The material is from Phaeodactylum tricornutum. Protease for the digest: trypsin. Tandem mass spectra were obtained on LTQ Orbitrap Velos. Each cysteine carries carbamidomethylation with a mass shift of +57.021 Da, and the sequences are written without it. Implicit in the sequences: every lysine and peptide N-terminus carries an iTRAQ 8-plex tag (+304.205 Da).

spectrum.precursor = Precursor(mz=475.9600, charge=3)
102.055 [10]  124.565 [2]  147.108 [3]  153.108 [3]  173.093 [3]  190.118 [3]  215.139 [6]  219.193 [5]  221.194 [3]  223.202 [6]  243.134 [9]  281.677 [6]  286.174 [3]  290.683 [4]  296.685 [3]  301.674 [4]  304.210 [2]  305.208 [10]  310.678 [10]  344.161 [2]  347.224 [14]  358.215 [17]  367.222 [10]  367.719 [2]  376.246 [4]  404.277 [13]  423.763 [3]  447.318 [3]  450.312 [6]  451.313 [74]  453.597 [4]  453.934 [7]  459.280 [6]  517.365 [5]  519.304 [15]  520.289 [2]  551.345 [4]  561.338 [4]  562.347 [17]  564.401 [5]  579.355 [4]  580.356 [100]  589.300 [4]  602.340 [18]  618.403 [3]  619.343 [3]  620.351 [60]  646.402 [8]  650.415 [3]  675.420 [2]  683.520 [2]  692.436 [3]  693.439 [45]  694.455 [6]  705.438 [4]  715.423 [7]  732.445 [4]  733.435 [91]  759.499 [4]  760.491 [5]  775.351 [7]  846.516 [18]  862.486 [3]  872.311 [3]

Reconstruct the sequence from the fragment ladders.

The precursor appears at m/z 475.9600 with charge 3+; its neutral mass is 1424.858 Da.

y ions read from the C-terminal end; the starting point is water plus a proton (19.018):
y1 451.313: +432.295 = K(+304.21)
y2 580.356: +129.043 = E
y3 693.439: +113.083 = L/I
From: last y ion; to: whole peptide (MH+); difference: 732.43 = an open gap

Series: b; read from: N-terminus; start: a proton (1.007):
b1 404.277: +403.270 = V with the terminal +304.21
b2 519.304: +115.027 = D
b3 620.351: +101.047 = T
b4 733.435: +113.084 = L/I
b5 846.516: +113.081 = L/I
Gap from the last b ion to MH+ - H2O: 561.34 = a gap consistent with E + K(+304.21)

The matched peptide reads VDTLLEK and has a calculated mass of 1424.870 Da. The mass differences alone cannot distinguish L from I.

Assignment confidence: 99%
Peak annotations: 102.055 [imm. E] | 215.139 [TL internal] | 243.134 [LE internal] | 281.677 [y2-H2O²⁺] | 290.683 [y2²⁺] | 305.208 [tag ion] | 347.224 [y3²⁺] | 404.277 [b1] | 451.313 [y1] | 519.304 [b2] | 562.347 [y2-H2O] | 580.356 [y2] | 602.340 [b3-H2O] | 620.351 [b3] | 693.439 [y3] | 705.438 [a4] | 715.423 [b4-H2O] | 733.435 [b4] | 846.516 [b5]